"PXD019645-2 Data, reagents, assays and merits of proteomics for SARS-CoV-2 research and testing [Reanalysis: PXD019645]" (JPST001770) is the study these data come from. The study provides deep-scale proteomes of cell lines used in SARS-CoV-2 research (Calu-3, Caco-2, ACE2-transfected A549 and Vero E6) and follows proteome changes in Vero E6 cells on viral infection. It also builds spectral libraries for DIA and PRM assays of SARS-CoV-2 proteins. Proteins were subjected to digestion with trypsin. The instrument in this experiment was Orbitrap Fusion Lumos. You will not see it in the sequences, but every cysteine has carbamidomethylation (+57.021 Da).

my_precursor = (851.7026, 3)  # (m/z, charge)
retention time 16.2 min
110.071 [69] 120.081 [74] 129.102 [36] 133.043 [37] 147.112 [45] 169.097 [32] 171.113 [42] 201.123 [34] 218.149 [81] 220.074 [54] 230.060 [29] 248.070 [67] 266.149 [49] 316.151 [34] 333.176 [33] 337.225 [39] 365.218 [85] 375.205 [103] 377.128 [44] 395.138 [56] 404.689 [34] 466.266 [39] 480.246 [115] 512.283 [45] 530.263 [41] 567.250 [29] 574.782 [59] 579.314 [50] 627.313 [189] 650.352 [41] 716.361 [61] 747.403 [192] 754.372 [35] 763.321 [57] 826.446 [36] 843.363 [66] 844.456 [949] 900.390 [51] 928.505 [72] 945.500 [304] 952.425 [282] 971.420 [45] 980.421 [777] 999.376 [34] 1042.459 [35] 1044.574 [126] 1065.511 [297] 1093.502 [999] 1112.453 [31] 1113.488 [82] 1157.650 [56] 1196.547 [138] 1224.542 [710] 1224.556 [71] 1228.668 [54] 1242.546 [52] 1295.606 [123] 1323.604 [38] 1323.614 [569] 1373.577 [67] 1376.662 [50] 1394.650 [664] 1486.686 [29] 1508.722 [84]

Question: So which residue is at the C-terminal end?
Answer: It is lysine (K).

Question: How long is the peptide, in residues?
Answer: Number of residues: 23.

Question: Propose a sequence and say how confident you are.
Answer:
1. CSFEETVDVLMEAAAHGESDPMK - 0.99

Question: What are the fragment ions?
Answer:
H immonium: 110.071
F immonium: 120.081
y1-H2O: 129.102
a1: 133.043
y1: 147.112
a2: 220.074
b2-H2O: 230.060
b2: 248.070
y3: 375.205
b3-H2O: 377.128
b3: 395.138
y7: 763.321
y8: 900.390
y9: 971.420
y10: 1042.459
y11: 1113.488
y12-H2O: 1224.542
y12: 1242.546
y13: 1373.577
y14: 1486.686